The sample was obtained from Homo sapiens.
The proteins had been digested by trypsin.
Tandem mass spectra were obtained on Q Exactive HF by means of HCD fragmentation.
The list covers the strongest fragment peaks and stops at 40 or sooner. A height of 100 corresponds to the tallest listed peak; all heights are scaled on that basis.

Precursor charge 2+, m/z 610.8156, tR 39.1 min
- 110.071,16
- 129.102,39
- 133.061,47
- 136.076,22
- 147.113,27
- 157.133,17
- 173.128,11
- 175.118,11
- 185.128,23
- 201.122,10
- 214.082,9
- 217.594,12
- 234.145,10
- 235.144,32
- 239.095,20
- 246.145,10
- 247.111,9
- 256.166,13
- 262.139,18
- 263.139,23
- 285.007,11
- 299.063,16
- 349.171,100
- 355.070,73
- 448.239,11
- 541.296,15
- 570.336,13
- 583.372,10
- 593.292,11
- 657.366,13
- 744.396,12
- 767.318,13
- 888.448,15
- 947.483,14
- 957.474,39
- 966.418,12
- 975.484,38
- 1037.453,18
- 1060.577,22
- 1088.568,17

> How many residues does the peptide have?
Residues: 12.

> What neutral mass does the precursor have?
1219.617 Da. Working: subtract the proton mass 1.00728 from the m/z, then multiply by 2.

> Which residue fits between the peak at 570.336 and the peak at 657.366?
The spacing comes out at 87.030. That corresponds to serine (S), residue mass 87.032.

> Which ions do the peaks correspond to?
y1 133.061, y2 246.145, b5 570.336, b6 657.366, b7 744.396, b9 888.448, b10 975.484, b11 1088.568, b10-H2O 957.474, a10 947.483, a11 1060.577

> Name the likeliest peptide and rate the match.
RLSNVSSSGSIN
Certainty: 99%
Runners-up: nothing close

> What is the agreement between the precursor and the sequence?
Compared with the calculated m/z (610.8151), the error amounts to +0.8 ppm.

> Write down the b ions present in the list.
b5, b6, b7, b9, b10 and b11.